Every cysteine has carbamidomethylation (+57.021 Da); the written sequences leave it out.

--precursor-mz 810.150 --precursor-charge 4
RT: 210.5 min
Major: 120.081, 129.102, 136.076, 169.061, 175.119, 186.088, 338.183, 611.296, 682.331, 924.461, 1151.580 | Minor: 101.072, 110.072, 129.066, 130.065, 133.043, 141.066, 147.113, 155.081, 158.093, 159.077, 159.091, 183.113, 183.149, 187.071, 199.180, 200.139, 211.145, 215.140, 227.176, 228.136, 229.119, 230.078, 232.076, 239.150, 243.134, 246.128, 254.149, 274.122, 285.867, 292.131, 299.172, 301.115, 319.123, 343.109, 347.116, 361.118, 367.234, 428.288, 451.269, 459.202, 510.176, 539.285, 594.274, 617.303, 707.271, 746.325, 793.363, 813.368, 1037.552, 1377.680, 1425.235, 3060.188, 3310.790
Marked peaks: 175.119 = y1+, 338.183 = y2+, 451.269 = y3+, 611.296 = y4+, 682.331 = y5+, 924.461 = y7+, 1037.552 = y8+, 1151.580 = y9+, 186.088 = b2+, 299.172 = b3+, 459.202 = b4+, 594.274 = y4-NH3+, 793.363 = y6-H2O+, 169.061 = b2-NH3+, 158.093 = a2+, 155.081 = internal-PG, 159.077 = internal-DA-CO, 187.071 = internal-DA, 199.180 = internal-LL-CO, 200.139 = internal-IN-CO, 215.140 = internal-LE-CO, 227.176 = internal-LL, 228.136 = internal-IN, 229.119 = internal-LD, 230.078 = internal-ND, 232.076 = internal-AC, 243.134 = internal-LE, 246.128 = internal-IC-CO, 254.149 = internal-PGV, 274.122 = internal-IC, 292.131 = internal-YQ, 301.115 = internal-NDA, 319.123 = internal-CW-CO, 343.109 = internal-EAC-H2O, 347.116 = internal-CW, 361.118 = internal-EAC, 539.285 = internal-PGVGLD, 101.072 = Q immonium, 133.043 = C(cam) immonium, 136.076 = Y immonium, 159.091 = W immonium
Match: GQICWYQKPGVGLDAINDANLLEACIYR
Reliability: good, 90%
Other contenders: none close
Modifications: only the fixed ones | Elemental formula: C143H221N39O43S2 | Calculated monoisotopic mass: 3236.5747 Da | Share of listed intensity explained: 77% | Bond coverage: 11 of 27 | Observed mass: 3236.571 Da

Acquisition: The sample was sourced from Homo sapiens. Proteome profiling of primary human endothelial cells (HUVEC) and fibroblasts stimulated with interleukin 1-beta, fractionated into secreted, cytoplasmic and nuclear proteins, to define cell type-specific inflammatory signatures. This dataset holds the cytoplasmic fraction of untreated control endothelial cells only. The sample: strain: HUVEC (primary human umbilical vein endothelial cells); material: endothelial cells; extract: cytoplasmic protein fraction; treatment: untreated control; method: Q Exactive, data-dependent acquisition, label-free. Protease used: trypsin. Fragmentation | HCD.